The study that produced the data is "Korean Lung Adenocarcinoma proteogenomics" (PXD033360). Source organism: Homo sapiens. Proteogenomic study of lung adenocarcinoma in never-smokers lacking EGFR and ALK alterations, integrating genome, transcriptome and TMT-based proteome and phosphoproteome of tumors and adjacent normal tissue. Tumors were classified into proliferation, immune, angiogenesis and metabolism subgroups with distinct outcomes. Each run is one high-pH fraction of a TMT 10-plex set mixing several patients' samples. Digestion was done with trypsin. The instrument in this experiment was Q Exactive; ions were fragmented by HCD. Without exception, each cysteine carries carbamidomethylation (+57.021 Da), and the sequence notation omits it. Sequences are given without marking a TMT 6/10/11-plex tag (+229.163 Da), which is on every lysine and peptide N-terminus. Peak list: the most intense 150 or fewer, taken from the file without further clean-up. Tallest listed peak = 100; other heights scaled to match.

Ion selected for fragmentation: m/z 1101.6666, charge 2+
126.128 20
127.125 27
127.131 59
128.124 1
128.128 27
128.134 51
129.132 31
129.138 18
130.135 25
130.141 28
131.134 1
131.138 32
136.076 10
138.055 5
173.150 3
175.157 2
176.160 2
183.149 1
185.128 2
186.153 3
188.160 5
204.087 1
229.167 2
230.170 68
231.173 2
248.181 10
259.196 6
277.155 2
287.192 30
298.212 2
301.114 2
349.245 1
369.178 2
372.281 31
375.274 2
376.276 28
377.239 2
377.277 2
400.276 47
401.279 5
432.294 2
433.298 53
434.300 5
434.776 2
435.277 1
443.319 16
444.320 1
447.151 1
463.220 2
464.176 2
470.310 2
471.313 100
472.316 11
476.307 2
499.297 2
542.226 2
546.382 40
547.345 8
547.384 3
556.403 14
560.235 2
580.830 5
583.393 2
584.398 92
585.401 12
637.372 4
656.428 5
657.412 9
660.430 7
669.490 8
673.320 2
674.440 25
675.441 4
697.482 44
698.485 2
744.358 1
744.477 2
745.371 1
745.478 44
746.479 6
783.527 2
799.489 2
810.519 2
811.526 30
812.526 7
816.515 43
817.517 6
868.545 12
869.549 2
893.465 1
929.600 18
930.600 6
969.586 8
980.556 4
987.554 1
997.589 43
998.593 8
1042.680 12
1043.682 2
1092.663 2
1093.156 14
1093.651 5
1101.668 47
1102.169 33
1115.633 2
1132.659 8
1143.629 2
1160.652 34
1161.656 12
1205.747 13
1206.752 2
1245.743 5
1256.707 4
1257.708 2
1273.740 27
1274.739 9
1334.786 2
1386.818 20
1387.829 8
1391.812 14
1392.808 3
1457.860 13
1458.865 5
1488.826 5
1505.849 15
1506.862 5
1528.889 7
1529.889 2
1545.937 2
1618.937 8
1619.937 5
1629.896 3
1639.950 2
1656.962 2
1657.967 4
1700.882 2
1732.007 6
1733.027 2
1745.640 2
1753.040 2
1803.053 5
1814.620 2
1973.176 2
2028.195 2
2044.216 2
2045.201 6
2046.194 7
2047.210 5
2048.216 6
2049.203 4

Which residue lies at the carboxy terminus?
That is lysine (K).

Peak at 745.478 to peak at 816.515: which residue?
The spacing of 71.037 matches alanine (A), whose residue mass is 71.037.

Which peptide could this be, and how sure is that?
GLALLNGEYLLAAQLGK
Certainty: high, 99%
Other candidates: none

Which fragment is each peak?
376.276: y(1)
433.298: y(2)
546.382: y(3)
674.440: y(4)
745.478: y(5)
816.515: y(6)
929.600: y(7)
1042.680: y(8)
1205.747: y(9)
1334.786: y(10)
1391.812: y(11)
1505.849: y(12)
1618.937: y(13)
1732.007: y(14)
1803.053: y(15)
287.192: b(1)
400.276: b(2)
471.313: b(3)
584.398: b(4)
697.482: b(5)
811.526: b(6)
868.545: b(7)
997.589: b(8)
1160.652: b(9)
1273.740: b(10)
1386.818: b(11)
1457.860: b(12)
1528.889: b(13)
1656.962: b(14)
656.428: y(4)-H2O
657.412: y(4)-NH3
799.489: y(6)-NH3
1488.826: y(12)-NH3
980.556: b(8)-NH3
1143.629: b(9)-NH3
1256.707: b(10)-NH3
259.196: a(1)
372.281: a(2)
443.319: a(3)
556.403: a(4)
669.490: a(5)
783.527: a(6)
1132.659: a(9)
1245.743: a(10)
1092.663: prec-H2O^2+
1093.156: prec-NH3^2+
1101.668: prec^2+
185.128: int(LA)
277.155: int(YL)
298.212: int(LAL)
301.114: int(NGE)
463.220: int(GEYL)
464.176: int(NGEY)
136.076: immonium Y
230.170: whole tag
126.128: reporter ion
127.125: reporter ion
127.131: reporter ion
128.124: reporter ion
128.128: reporter ion
128.134: reporter ion
129.132: reporter ion
129.138: reporter ion
130.135: reporter ion
130.141: reporter ion
131.134: reporter ion
131.138: reporter ion
231.173: whole tag isotope
377.277: y(1) isotope
401.279: b(2) isotope
434.300: y(2) isotope
444.320: a(3) isotope
472.316: b(3) isotope
547.384: y(3) isotope
585.401: b(4) isotope
675.441: y(4) isotope
698.485: b(5) isotope
746.479: y(5) isotope
812.526: b(6) isotope
817.517: y(6) isotope
869.549: b(7) isotope
930.600: y(7) isotope
998.593: b(8) isotope
1043.682: y(8) isotope
1093.651: prec-NH3^2+ isotope
1102.169: prec^2+ isotope
1161.656: b(9) isotope
1206.752: y(9) isotope
1257.708: b(10)-NH3 isotope
1274.739: b(10) isotope
1387.829: b(11) isotope
1392.808: y(11) isotope
1458.865: b(12) isotope
1506.862: y(12) isotope
1529.889: b(13) isotope
1619.937: y(13) isotope

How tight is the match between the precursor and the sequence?
Since the calculated m/z is 1101.6667, the error works out to -0.1 ppm.

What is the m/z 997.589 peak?
The m/z 997.589 peak is b(8), meaning the first 8 residues (GLALLNGE), charge 1+.

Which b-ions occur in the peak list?
b1, b2, b3, b4, b5, b6, b7, b8, b9, b10, b11, b12, b13 and b14.

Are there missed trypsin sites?
Zero.